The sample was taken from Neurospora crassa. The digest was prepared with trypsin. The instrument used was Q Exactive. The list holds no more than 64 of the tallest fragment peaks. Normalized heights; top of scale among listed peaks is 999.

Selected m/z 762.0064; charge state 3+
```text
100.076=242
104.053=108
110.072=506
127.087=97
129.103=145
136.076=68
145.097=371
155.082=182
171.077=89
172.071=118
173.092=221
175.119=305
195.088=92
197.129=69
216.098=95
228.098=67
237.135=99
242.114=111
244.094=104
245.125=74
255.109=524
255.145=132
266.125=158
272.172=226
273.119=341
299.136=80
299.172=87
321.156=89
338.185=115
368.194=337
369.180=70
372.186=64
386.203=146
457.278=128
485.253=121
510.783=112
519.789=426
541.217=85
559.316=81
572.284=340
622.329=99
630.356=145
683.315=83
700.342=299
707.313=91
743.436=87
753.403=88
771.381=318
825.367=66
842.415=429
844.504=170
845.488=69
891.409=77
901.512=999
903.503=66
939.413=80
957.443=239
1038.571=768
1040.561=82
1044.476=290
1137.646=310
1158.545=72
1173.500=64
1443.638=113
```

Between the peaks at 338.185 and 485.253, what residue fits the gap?
Difference 147.068, in line with phenylalanine (F) (residue mass 147.068).

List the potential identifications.
ATSGMGAHQGVNESDAAQSFYR, 99%

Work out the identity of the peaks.
mz,ion
104.053,M immonium
110.072,H immonium
136.076,Y immonium
145.097,a2
155.082,b2-H2O
173.092,b2
175.119,y1
242.114,b3-H2O
266.125,int. GAH
299.136,b4-H2O
321.156,y2-NH3
338.185,y2
485.253,y3
572.284,y4
683.315,y5-NH3
700.342,y5
771.381,y6
842.415,y7
957.443,y8
1044.476,y9
1443.638,y13

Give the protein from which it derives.
Nucleoporin NSP1 (NCU02808, Q7SEK6), residues 652 to 673.